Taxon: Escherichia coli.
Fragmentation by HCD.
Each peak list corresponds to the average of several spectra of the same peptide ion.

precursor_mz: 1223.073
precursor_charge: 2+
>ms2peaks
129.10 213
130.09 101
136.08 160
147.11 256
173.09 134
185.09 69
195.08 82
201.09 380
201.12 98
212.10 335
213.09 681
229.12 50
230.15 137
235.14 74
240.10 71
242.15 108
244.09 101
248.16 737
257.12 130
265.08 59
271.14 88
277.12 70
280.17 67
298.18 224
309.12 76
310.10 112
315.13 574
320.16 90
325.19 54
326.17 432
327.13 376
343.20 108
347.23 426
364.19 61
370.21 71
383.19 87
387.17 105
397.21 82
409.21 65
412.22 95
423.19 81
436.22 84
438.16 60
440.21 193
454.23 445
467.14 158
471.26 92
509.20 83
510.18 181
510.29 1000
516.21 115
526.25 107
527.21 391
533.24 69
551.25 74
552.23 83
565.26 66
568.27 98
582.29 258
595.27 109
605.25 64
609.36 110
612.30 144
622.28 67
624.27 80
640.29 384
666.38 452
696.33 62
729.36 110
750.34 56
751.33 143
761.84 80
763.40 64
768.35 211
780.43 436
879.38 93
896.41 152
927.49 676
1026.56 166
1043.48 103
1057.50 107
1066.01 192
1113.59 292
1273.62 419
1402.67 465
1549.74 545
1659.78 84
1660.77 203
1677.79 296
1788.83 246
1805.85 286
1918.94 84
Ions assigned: 129.10: y1-H2O; 130.09: y1-NH3; 136.08: immonium Y; 147.11: y1; 173.09: a2; 185.09: int PD-CO; 201.09: b2; 201.12: int VT; 212.10: int NP; 213.09: int PD; 229.12: int DI; 230.15: y2-H2O; 242.15: int IQ; 244.09: int EN; 248.16: y2; 257.12: int QQ; 271.14: int NGV; 277.12: int FE; 315.13: b3; 320.16: int GVY; 326.17: int PDI; 327.13: int NPD; 347.23: y3; 364.19: int YVT; 370.21: int IQQ; 440.21: int NPDI; 454.23: int PDIQ; 509.20: b5-H2O; 510.18: b5-NH3; 510.29: y4; 527.21: b5; 533.24: int QQFE; 582.29: int PDIQQ; 609.36: y5; 612.30: a6; 622.28: b6-H2O; 640.29: b6; 666.38: y6; 729.36: int PDIQQF; 750.34: b7-H2O; 751.33: b7-NH3; 763.40: y7-NH3; 768.35: b7; 780.43: y7; 879.38: b8-NH3; 896.41: b8; 927.49: y8; 1026.56: y9; 1043.48: b9; 1057.50: y18-NH3++; 1066.01: y18++; 1113.59: y10; 1273.62: y11; 1402.67: y12; 1549.74: y13; 1659.78: y14-H2O; 1660.77: y14-NH3; 1677.79: y14; 1788.83: y15-NH3; 1805.85: y15; 1918.94: y16
Matches:
1. AENPDIQQFEC[Carbamidomethyl]SVFNGVYVTK	near certain, 99%
Modified residues: carbamidomethylation on C11; Molecular formula: C108H161N27O36S; Calculated mass: 2444.1318 Da; Share of listed intensity explained: 84%